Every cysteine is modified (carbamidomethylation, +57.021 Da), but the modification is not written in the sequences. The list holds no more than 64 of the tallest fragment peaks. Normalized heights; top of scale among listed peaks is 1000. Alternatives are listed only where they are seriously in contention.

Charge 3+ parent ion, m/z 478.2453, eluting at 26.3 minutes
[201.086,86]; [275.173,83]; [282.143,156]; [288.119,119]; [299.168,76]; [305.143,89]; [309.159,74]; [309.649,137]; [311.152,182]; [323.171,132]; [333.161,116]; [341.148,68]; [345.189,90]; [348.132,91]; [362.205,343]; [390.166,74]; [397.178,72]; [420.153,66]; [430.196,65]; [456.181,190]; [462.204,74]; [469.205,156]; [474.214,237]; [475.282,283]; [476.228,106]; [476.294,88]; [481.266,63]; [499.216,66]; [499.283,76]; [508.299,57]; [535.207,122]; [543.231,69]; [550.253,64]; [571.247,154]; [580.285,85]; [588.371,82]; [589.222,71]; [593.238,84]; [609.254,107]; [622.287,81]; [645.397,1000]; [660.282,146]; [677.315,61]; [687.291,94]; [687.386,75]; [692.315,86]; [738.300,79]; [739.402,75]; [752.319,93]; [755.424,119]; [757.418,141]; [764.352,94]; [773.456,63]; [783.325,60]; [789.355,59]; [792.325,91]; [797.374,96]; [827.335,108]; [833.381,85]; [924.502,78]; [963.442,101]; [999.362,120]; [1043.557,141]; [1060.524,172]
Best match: AETATDAQGLLSQK
Probability: 99%
Modified residues: none; Elemental formula: C59H101N17O24; Monoisotopic mass: 1431.7205 Da; Explained intensity: 36%; Bonds covered: 8 of 13; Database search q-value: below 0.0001; Protein: GldL (gldL, Q5EGM4); Species: Flavobacterium johnsoniae
Explained peaks:
645.397 y6
362.205 y3
475.282 y4
474.214 b5
571.247 b6-H2O
660.282 b7
1043.557 y10-NH3
288.119 internal ATD
201.086 b2
275.173 y2
588.371 y5
773.456 y7

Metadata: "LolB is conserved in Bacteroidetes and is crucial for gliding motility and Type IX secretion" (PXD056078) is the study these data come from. Sample origin: Flavobacterium johnsoniae. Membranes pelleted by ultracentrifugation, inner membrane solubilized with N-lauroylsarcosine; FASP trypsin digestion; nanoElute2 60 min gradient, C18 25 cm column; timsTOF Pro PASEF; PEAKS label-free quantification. Digestion was done with trypsin. Instrument of acquisition: timsTOF Pro.